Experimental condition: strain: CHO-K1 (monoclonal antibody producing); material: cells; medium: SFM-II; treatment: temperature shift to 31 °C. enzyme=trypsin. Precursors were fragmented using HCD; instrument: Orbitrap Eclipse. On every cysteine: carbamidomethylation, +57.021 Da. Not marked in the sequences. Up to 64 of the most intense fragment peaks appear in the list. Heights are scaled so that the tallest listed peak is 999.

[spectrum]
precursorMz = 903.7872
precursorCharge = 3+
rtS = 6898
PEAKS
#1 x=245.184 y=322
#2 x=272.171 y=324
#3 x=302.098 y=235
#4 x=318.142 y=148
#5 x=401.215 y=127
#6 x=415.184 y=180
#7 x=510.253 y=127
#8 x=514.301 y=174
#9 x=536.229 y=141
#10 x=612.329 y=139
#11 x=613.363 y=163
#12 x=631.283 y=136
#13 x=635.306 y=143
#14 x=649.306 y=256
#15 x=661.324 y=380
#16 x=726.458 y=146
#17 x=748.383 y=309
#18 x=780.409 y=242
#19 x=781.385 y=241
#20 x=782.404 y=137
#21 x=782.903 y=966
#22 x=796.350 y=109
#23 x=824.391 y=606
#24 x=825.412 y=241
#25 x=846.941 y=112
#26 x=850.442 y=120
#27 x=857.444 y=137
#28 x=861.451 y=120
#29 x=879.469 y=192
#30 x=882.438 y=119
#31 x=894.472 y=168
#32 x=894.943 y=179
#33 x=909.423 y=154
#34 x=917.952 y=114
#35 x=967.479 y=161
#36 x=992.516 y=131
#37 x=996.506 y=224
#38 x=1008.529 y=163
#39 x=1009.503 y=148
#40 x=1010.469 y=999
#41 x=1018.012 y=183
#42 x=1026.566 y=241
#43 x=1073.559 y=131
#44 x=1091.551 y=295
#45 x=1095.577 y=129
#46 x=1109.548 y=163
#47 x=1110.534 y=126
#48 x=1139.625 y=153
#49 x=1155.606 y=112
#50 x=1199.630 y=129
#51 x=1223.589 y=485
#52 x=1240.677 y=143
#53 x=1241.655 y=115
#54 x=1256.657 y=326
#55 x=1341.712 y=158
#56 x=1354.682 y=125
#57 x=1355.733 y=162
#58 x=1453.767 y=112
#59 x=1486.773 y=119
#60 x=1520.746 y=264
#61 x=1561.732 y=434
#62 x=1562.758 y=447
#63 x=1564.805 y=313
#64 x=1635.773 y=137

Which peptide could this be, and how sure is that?
EGDLLFTVAKDPTVNVWYSVNGER
Confidence in the match: 99%

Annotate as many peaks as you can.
[(302.098, "b3"), (415.184, "b4"), (510.253, "b5-H2O"), (661.324, "y6"), (824.391, "y7"), (850.442, "b16^2"), (857.444, "b8-H2O"), (882.438, "y15^2"), (917.952, "y16^2"), (967.479, "y17^2"), (1009.503, "y18-NH3^2"), (1010.469, "y8"), (1018.012, "y18^2"), (1091.551, "y19^2"), (1109.548, "y9"), (1223.589, "y10"), (1486.773, "b14"), (1520.746, "y13"), (1635.773, "y14")]
Further peaks fit a co-eluting peptide: FSTETTFLVDKYEIL, 2+, precursor 903.46. Ions: y2 245.184, y6 780.409, y9 1139.625, y10 1240.677, b13 1561.732